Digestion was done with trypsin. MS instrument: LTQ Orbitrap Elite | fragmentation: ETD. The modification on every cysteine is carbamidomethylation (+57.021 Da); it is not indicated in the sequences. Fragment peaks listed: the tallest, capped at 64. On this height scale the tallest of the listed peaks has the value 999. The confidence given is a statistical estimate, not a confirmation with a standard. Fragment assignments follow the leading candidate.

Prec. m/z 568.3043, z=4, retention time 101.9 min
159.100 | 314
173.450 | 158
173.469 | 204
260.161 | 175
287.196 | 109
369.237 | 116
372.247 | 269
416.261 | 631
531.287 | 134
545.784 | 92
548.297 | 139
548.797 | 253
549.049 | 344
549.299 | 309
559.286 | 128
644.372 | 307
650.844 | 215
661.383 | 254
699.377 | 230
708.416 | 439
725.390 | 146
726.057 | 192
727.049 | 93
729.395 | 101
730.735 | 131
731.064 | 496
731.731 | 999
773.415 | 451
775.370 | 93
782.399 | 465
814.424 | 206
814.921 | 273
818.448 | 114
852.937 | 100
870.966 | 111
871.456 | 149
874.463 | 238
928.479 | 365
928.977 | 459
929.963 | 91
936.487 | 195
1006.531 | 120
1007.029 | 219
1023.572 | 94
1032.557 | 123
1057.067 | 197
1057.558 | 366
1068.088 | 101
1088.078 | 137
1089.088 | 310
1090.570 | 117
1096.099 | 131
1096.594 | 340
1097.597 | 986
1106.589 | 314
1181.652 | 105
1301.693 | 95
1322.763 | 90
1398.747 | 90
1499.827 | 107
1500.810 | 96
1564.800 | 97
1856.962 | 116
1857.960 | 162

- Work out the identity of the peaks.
  159.100 z_1 +R | 369.237 z_3 +IP | 708.416 z_6 +EPI | 545.784 z_9(2+) +NMH | 699.377 z_12(2+) +LPP | 814.424 z_14(2+) +ET | 870.966 z_15(2+) +I | 928.479 z_16(2+) +D | 1006.531 z_17(2+) +R | 260.161 c_2 +EI | 416.261 c_3 +R | 531.287 c_4 +D | 644.372 c_5 +I | 773.415 c_6 +E | 874.463 c_7 +T | 1181.652 c_10 +LPP | 782.399 c_13(2+) +NMH | 1057.067 c_18(2+) | 1398.747 z_12+H | 1856.962 z_16+H | 814.921 z_14(2+) M+1 | 928.977 z_16(2+) M+1 | 1007.029 z_17(2+) M+1 | 1857.960 z_16+H M+1

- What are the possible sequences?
  * EIRDIETLPPNMHEPIIPR (confidence 99%)